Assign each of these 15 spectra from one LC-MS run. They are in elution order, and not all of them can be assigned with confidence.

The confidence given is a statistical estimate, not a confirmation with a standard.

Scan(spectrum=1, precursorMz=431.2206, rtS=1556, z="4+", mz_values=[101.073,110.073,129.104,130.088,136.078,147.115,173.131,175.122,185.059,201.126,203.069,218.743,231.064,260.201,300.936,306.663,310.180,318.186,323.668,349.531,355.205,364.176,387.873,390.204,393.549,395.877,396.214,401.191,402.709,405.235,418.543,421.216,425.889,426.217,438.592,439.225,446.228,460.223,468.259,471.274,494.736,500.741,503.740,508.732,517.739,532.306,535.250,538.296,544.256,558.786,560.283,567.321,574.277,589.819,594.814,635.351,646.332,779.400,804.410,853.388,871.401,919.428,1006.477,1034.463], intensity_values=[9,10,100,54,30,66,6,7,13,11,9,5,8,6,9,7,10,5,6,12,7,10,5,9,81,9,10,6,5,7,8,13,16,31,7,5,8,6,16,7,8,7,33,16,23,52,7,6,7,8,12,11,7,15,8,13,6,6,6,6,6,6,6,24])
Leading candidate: AGTEHPHAAQSPVEYK
Posterior probability: 0.90
Next best: -
Mods: none; Share of listed intensity explained: 36%; Backbone bonds with an ion: 7 of 15; Termini: one end was not made by the enzyme; Order not shown by the fragments: A1-A8, A9-Q10
Labelled peaks: 147.12: y1, 310.18: y2, 439.23: y3, 538.30: y4, 635.35: y5, 401.19: b8 2+, 500.74: b10 2+, 544.26: b11 2+, 129.10: y1-H2O, 130.09: y1-NH3, 421.22: y3-H2O, 535.25: b11-H2O 2+, 101.07: a2, 110.07: imm. H, 136.08: imm. Y

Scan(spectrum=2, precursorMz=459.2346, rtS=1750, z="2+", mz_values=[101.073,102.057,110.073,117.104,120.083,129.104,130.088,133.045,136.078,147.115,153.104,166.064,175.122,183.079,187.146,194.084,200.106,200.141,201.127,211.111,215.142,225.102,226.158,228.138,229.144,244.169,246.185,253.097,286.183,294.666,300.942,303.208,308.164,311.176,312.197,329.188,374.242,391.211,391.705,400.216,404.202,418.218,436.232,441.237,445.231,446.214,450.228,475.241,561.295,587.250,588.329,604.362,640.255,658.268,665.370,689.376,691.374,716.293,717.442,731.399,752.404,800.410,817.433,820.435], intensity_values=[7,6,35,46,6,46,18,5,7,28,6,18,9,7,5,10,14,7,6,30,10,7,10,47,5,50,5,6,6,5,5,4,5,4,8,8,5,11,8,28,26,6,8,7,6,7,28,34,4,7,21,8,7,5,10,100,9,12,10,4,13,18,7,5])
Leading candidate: (fo)-HSGYAGGLK
Posterior probability: 0.85
Next best: something else 0.15
Mods: formylation on the N-terminus; Share of listed intensity explained: 31%; Backbone bonds with an ion: 5 of 8; Order not shown by the fragments: G3-A5
Labelled peaks: 147.12: y1, 374.24: y4, 665.37: y7, 752.40: y8, 166.06: b1, 253.10: b2, 658.27: b7, 129.10: y1-H2O, 130.09: y1-NH3, 640.26: b7-H2O, 225.10: a2, 450.23: prec-H2O 2+, 228.14: int GGL, 110.07: imm. H, 136.08: imm. Y, 229.14: int GGL M+1

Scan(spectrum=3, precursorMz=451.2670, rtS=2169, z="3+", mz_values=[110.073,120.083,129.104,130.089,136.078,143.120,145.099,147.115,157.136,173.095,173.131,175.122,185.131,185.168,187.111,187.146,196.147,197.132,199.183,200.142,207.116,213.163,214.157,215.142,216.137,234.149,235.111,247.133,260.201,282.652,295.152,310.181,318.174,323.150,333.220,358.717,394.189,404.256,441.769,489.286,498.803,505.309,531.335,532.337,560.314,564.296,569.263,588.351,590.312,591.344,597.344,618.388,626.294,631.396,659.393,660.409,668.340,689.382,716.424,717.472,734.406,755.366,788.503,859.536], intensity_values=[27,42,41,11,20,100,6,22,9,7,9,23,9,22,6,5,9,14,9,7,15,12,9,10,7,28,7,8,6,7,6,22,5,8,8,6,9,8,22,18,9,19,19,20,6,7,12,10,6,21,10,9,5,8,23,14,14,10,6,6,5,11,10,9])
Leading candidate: (cam)-LGGAHAAVITAVSK
Posterior probability: 0.65
Next best: something else 0.35
Labelled peaks: 147.12: y1, 234.15: y2, 333.22: y3, 404.26: y4, 505.31: y5, 618.39: y6, 788.50: y8, 859.54: y9, 498.80: y10 2+, 591.34: y13 2+, 247.13: b5 2+, 564.30: b6, 282.65: b6 2+, 318.17: b7 2+, 734.41: b8, 129.10: y1-H2O, 130.09: y1-NH3, 216.14: y2-H2O, 143.12: a1, 200.14: a2, 323.15: int GGAH, 110.07: imm. H

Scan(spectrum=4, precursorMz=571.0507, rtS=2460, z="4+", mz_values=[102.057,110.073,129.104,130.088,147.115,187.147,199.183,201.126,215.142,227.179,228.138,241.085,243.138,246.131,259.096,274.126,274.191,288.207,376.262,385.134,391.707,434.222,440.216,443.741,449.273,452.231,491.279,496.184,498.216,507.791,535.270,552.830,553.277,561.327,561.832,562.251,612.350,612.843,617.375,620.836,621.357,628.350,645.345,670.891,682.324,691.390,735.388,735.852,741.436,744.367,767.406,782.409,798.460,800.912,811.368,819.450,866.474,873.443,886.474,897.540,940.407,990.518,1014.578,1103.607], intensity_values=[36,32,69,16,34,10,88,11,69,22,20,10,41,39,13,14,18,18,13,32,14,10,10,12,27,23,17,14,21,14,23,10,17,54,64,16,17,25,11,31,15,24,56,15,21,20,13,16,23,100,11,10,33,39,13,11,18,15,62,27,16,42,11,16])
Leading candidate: HGGSLTEEEVQVKPGDTVELR via the M+1 peak
Posterior probability: 0.90
Next best: -
Mods: none; Share of listed intensity explained: 23%; Backbone bonds with an ion: 10 of 20; Order not shown by the fragments: H1-L5, Q11-V12, P14-D16, T17-E19, L20-R21
Labelled peaks: 288.21: y2, 617.38: y5, 886.47: y8, 443.74: y8 2+, 1014.58: y9, 507.79: y9 2+, 621.36: y11 2+, 670.89: y12 2+, 452.23: b5, 553.28: b6, 682.32: b7, 811.37: b8, 940.41: b9, 612.35: y11-H2O 2+, 612.84: y11-NH3 2+, 434.22: b5-H2O, 535.27: b6-H2O, 102.06: imm. E, 110.07: imm. H

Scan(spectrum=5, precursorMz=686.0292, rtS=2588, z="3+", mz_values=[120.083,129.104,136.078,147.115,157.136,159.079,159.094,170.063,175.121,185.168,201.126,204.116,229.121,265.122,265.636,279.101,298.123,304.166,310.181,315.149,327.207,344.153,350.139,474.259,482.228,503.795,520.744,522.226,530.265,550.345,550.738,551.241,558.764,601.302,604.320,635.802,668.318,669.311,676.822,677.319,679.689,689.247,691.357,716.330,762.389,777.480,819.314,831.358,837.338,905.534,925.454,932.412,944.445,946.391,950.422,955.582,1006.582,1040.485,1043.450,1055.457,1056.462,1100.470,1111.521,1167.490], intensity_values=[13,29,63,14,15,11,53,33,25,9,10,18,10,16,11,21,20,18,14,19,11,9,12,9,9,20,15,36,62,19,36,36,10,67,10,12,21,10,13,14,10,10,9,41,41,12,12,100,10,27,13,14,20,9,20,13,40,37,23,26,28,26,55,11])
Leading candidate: EYGKEDDLVTGANIAGFKK via the M+1 peak
Posterior probability: 0.90
Next best: -
Mods: none; Share of listed intensity explained: 21%; Backbone bonds with an ion: 7 of 18; Order not shown by the fragments: E1-G3, K4-D7, G11-I14, A15-K18
Labelled peaks: 147.12: y1, 550.35: y5, 905.53: y9, 1006.58: y10, 503.80: y10 2+, 350.14: b3, 837.34: b7, 950.42: b8, 129.10: y1-H2O, 932.41: b8-H2O, 265.12: a2, 679.69: prec-H2O 3+, 120.08: imm. F, 136.08: imm. Y

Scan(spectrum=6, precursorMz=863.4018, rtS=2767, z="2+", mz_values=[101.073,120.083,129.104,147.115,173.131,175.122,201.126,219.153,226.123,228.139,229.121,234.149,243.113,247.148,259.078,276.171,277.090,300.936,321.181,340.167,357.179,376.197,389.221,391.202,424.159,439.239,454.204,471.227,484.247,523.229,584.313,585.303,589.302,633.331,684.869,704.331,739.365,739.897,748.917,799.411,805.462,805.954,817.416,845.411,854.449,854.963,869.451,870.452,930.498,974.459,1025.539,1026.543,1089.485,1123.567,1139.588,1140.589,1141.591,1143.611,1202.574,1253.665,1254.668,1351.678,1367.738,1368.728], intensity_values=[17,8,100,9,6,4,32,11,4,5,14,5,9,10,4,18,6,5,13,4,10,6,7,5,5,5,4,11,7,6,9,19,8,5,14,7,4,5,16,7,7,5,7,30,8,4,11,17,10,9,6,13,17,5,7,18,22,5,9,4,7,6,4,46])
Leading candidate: VFEM(ox)LDEPDEIDTR via the M+1 peak
Posterior probability: 0.99
Next best: -
Mods: oxidation on M4; Share of listed intensity explained: 19%; Backbone bonds with an ion: 10 of 13; Order not shown by the fragments: V1-F2, P8-D9, E10-I11
Labelled peaks: 175.12: y1, 276.17: y2, 391.20: y3, 633.33: y5, 845.41: y7, 974.46: y8, 1089.49: y9, 1202.57: y10, 247.15: b2, 376.20: b3, 523.23: b4, 219.15: a2, 120.08: imm. F

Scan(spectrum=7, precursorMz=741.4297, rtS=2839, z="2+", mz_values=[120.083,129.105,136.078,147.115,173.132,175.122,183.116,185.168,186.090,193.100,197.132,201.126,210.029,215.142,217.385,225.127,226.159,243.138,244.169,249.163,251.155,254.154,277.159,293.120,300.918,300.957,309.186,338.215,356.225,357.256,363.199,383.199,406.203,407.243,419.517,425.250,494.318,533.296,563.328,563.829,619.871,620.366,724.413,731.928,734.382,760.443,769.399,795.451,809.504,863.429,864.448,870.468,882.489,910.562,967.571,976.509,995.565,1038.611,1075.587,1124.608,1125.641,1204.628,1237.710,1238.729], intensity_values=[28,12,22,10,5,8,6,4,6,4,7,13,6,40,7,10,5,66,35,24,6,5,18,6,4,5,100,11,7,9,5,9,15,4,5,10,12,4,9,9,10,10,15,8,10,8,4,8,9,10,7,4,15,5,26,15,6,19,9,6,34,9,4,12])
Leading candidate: ELLSAGTTTIHLPK via the M+1 peak
Posterior probability: 0.99
Next best: -
Mods: none; Share of listed intensity explained: 45%; Backbone bonds with an ion: 10 of 13; Order not shown by the fragments: E1-L2, T8-I10
Labelled peaks: 147.12: y1, 244.17: y2, 357.26: y3, 494.32: y4, 809.50: y7, 910.56: y8, 967.57: y9, 1038.61: y10, 1125.64: y11, 563.33: y11 2+, 1238.73: y12, 619.87: y12 2+, 243.14: b2, 356.23: b3, 1124.61: b11, 1237.71: b12, 129.11: y1-H2O, 226.16: y2-H2O, 225.13: b2-H2O, 338.22: b3-H2O, 425.25: b4-H2O, 215.14: a2, 731.93: prec-H2O 2+, 563.83: y11 2+ M+1

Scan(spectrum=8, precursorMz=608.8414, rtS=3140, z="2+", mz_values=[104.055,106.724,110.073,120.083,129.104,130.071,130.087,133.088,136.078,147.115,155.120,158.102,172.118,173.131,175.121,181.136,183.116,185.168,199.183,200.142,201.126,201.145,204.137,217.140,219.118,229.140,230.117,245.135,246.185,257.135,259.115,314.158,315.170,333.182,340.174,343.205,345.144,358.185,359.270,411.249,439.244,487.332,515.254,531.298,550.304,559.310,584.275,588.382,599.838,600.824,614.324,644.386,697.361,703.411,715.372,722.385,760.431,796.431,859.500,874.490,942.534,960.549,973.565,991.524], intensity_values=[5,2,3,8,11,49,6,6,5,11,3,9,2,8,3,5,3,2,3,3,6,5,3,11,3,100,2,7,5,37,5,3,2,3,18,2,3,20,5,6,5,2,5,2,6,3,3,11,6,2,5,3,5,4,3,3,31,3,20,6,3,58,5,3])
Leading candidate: (+26)-VMTVGDTQLVK
Posterior probability: 0.45
Next best: something else 0.55
Labelled peaks: 147.12: y1, 246.19: y2, 359.27: y3, 487.33: y4, 588.38: y5, 703.41: y6, 760.43: y7, 859.50: y8, 960.55: y9, 257.14: b2, 358.19: b3, 129.10: y1-H2O, 130.09: y1-NH3, 343.21: y6-H2O 2+, 942.53: y9-H2O, 340.17: b3-H2O, 439.24: b4-H2O, 229.14: a2, 599.84: prec-H2O 2+, 173.13: int TV-CO, 183.12: int TV-H2O, 201.13: int TV, 230.12: int TQ, 345.14: int DTQ, 104.06: imm. M

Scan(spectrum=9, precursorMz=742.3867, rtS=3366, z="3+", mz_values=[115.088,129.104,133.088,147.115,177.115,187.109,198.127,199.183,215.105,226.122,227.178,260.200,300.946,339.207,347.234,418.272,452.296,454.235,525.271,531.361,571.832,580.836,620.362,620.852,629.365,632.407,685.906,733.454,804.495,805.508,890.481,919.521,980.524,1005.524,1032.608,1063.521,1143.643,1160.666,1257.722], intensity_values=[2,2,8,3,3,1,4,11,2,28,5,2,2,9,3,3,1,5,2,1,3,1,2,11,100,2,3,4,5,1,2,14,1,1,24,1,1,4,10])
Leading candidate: VDTESLTERDQIDYWILK via the M+1 peak
Posterior probability: 0.60
Next best: something else 0.40
Labelled peaks: 147.12: y1, 260.20: y2, 890.48: y14 2+, 1005.52: y16 2+, 215.11: b2, 129.10: y1-H2O, 187.11: a2

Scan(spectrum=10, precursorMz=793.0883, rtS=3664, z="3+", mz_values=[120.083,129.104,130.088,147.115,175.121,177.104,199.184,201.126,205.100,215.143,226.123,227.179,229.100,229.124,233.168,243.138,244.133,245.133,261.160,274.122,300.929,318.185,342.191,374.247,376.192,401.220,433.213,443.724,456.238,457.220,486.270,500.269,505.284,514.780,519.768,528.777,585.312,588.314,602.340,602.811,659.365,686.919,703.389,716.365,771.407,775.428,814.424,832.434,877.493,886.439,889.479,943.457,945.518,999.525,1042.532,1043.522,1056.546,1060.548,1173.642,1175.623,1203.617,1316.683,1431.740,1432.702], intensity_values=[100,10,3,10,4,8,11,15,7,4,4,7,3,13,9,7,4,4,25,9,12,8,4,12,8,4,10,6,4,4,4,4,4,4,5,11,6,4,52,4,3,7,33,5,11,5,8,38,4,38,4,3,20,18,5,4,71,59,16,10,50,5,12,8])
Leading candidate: AVRDTLDDLGFIDIETPMLNK via the M+1 peak
Posterior probability: 0.99
Next best: -
Mods: none; Share of listed intensity explained: 82%; Backbone bonds with an ion: 14 of 20; Order not shown by the fragments: A1-D7
Labelled peaks: 147.12: y1, 261.16: y2, 374.25: y3, 505.28: y4, 602.34: y5, 703.39: y6, 832.43: y7, 945.52: y8, 1060.55: y9, 1173.64: y10, 771.41: b7, 886.44: b8, 443.72: b8 2+, 999.53: b9, 500.27: b9 2+, 1056.55: b10, 528.78: b10 2+, 1203.62: b11, 1431.74: b13, 716.37: b13 2+, 129.10: y1-H2O, 130.09: y1-NH3, 244.13: y2-NH3, 585.31: y5-NH3, 814.42: y7-H2O, 1042.53: y9-H2O, 1043.52: y9-NH3, 519.77: b10-H2O 2+, 1175.62: a11, 177.10: int GF-CO, 205.10: int GF, 215.14: int TL, 243.14: int IE, 245.13: int ML, 318.19: int LGF, 342.19: int PML, 376.19: int FID, 433.21: int DLGF, 486.27: int RDTL, 120.08: imm. F

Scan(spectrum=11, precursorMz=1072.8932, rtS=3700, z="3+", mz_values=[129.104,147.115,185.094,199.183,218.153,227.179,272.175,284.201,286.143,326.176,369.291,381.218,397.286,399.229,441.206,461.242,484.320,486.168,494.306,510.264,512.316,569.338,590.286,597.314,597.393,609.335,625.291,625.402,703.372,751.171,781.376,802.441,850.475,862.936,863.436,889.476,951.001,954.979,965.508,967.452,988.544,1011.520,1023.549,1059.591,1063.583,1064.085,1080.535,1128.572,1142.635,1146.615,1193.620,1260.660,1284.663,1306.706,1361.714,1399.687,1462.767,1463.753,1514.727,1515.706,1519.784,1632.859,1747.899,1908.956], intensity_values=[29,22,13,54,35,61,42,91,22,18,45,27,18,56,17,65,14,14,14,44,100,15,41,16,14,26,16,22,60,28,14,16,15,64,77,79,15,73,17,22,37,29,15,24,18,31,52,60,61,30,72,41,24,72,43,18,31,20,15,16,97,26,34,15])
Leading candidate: AKYADTSTELIIPSPLDDGVYDQIVEYAK via the M+2 peak
Posterior probability: 0.99
Next best: -
Mods: none; Share of listed intensity explained: 38%; Backbone bonds with an ion: 16 of 28; Order not shown by the fragments: A1-E9, P13-S14, P15-L16, G19-V20, Q23-I24
Labelled peaks: 147.12: y1, 218.15: y2, 381.22: y3, 510.26: y4, 609.34: y5, 850.48: y7, 965.51: y8, 1128.57: y9, 1284.66: y11, 1399.69: y12, 1514.73: y13, 862.94: y15 2+, 1908.96: y17, 954.98: y17 2+, 1011.52: y18 2+, 967.45: b9, 1080.54: b10, 1193.62: b11, 597.31: b11 2+, 1306.71: b12, 129.10: y1-H2O, 326.18: int PLD, 441.21: int PLDD, 625.29: int PSPLDD, 863.44: y15 2+ M+1

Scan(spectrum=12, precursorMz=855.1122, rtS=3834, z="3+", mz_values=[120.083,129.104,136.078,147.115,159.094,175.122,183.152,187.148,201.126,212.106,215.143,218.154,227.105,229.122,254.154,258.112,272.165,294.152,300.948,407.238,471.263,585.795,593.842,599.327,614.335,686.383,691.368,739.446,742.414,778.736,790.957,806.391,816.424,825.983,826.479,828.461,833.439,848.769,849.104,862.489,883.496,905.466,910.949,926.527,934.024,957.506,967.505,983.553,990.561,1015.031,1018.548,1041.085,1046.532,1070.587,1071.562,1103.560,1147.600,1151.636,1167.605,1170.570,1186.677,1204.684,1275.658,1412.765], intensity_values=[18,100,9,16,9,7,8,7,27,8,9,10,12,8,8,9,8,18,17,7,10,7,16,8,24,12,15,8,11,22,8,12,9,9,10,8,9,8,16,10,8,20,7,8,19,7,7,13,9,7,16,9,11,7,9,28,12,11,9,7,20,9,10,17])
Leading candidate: DLKNGTLTEESVQEIVDHFIM(ox)K via the M+1 peak
Posterior probability: 0.99
Next best: -
Mods: oxidation on M21; Share of listed intensity explained: 54%; Backbone bonds with an ion: 14 of 21; Order not shown by the fragments: D1-L2, G5-T6, T8-V12, H18-F19
Labelled peaks: 147.12: y1, 294.15: y2, 407.24: y3, 691.37: y5, 806.39: y6, 905.47: y7, 1018.55: y8, 1147.60: y9, 1275.66: y10, 910.95: y15 2+, 967.51: y16 2+, 1046.53: y18 2+, 1103.56: y19 2+, 1167.61: y20 2+, 778.74: y20 3+, 229.12: b2, 471.26: b4, 742.41: b7, 129.10: y1-H2O, 1170.57: b11-H2O, 585.80: b11-H2O 2+, 201.13: a2, 833.44: prec-CH4SO 3+, 848.77: prec-H2O 3+, 849.10: prec-NH3 3+, 254.15: int GTL-H2O, 272.17: int GTL, 120.08: imm. F

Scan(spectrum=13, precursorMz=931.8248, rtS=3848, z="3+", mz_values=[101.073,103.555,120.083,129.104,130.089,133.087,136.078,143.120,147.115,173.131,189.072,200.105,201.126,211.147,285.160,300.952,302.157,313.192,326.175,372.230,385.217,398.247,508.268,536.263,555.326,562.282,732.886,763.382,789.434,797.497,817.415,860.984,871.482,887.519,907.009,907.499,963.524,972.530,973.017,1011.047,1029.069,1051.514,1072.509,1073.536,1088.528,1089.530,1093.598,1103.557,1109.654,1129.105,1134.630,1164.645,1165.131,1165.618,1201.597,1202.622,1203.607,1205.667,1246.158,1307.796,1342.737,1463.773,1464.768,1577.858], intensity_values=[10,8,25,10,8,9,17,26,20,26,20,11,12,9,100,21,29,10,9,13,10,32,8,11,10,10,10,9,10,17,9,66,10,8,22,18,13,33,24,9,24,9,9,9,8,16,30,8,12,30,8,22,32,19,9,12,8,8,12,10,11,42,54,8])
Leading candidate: GMLYAAELMANTAIHAAEHPAVIQAAK via the M+1 peak
Posterior probability: 0.90
Next best: -
Mods: none; Share of listed intensity explained: 34%; Backbone bonds with an ion: 13 of 26; Order not shown by the fragments: G1-M2, Y4-A5, N11-I14, A17-H19, P20-A26
Labelled peaks: 147.12: y1, 797.50: y8, 1134.63: y11, 1205.67: y12, 1342.74: y13, 871.48: y17 2+, 907.01: y18 2+, 972.53: y19 2+, 1029.07: y20 2+, 1093.60: y21 2+, 1129.11: y22 2+, 1246.16: y24 2+, 189.07: b2, 302.16: b3, 536.26: b5, 1051.51: b10, 129.10: y1-H2O, 130.09: y1-NH3, 201.13: y2-NH3, 963.52: y19-H2O 2+, 1073.54: b21-H2O 2+, 508.27: a5, 313.19: int IQA, 101.07: imm. Q, 136.08: imm. Y

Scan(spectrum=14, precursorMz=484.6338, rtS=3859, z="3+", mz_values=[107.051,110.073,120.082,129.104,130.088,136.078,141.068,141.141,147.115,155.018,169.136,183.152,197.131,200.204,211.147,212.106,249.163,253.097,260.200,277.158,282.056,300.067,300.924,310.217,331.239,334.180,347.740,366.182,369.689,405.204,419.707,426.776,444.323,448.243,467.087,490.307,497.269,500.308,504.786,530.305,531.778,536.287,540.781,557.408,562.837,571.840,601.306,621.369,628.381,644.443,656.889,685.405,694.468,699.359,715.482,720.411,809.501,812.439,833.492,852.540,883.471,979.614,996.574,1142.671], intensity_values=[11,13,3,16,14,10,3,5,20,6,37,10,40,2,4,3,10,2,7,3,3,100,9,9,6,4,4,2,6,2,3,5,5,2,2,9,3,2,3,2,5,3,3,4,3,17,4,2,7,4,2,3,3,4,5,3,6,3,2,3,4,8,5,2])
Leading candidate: (+26)-VALYGIDHLIALK
Posterior probability: 0.85
Next best: something else 0.15
Mods: an acetaldehyde adduct on the N-terminus; Share of listed intensity explained: 53%; Backbone bonds with an ion: 11 of 12; Order not shown by the fragments: V1-A2
Labelled peaks: 147.12: y1, 260.20: y2, 331.24: y3, 444.32: y4, 557.41: y5, 694.47: y6, 347.74: y6 2+, 809.50: y7, 979.61: y9, 490.31: y9 2+, 1142.67: y10, 571.84: y10 2+, 628.38: y11 2+, 197.13: b2, 310.22: b3, 530.31: b5, 448.24: b8 2+, 504.79: b9 2+, 129.10: y1-H2O, 130.09: y1-NH3, 562.84: y10-H2O 2+, 169.14: a2, 249.16: int LY-CO, 253.10: int DH, 277.16: int LY, 334.18: int LYG, 366.18: int IDH, 110.07: imm. H, 136.08: imm. Y

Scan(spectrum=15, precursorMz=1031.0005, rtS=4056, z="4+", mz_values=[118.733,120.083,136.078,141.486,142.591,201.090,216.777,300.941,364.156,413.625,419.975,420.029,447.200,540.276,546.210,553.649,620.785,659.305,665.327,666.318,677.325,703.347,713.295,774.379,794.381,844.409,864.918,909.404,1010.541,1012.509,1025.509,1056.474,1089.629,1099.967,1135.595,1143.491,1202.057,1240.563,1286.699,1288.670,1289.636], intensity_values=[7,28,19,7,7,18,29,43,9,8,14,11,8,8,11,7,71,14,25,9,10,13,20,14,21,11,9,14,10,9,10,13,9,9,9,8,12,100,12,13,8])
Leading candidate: AEYPELAQQFVDSFEGKLPAGWDADLPSFDEGSSTASR via the M+3 peak
Posterior probability: 0.60
Next best: something else 0.40
Labelled peaks: 665.33: y7, 794.38: y8, 909.40: y9, 1056.47: y10, 1240.56: y12, 620.79: y12 2+, 677.33: y13 2+, 201.09: b2, 364.16: b3, 774.38: b7, 120.08: imm. F, 136.08: imm. Y

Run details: Recorded for this sample: material: bacterial cells; medium: meat simulation medium; time: exponential growth phase. enzyme=trypsin. Fragmentation was carried out by HCD, with Q Exactive HF-X as the instrument.